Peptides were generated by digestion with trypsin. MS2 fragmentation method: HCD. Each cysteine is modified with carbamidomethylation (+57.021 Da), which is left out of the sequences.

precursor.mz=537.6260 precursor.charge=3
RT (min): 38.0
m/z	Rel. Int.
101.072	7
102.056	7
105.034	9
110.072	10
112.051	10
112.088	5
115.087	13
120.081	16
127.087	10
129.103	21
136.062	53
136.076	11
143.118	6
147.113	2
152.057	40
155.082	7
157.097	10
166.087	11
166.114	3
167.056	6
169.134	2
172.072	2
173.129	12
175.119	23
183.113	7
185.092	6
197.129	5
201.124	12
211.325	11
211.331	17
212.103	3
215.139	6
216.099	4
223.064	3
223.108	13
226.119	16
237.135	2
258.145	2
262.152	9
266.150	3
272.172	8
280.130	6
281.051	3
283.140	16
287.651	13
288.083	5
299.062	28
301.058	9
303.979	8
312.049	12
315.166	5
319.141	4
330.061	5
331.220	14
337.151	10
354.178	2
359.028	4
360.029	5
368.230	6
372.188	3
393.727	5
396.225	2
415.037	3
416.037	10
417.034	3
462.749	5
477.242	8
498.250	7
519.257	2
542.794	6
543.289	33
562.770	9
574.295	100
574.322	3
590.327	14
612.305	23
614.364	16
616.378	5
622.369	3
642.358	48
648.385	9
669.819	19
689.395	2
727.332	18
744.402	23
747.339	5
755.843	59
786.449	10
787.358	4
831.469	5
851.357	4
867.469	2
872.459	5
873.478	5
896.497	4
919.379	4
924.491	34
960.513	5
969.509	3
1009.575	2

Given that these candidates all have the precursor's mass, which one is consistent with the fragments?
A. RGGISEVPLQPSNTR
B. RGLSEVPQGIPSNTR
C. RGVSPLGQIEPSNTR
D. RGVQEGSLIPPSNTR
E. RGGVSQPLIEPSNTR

Answer B: RGLSEVPQGIPSNTR.

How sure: 0.99
Fragment annotation:
| m/z | ion |
|---|---|
| 101.072 | imm(Q) |
| 102.056 | imm(E) |
| 112.088 | imm(R-NH3) |
| 175.119 | y1 |
| 258.145 | int. GLS |
| 283.140 | int. PQG |
| 287.651 | y5 2+ |
| 396.225 | int. PQGI |
| 462.749 | b9 2+ |
| 477.242 | y4 |
| 543.289 | b5 |
| 574.295 | y5 |
| 614.364 | a6 |
| 642.358 | b6 |
| 744.402 | y7 |
| 867.469 | b8 |
| 872.459 | y8 |
| 896.497 | a9 |
| 924.491 | b9 |
| 969.509 | y9 |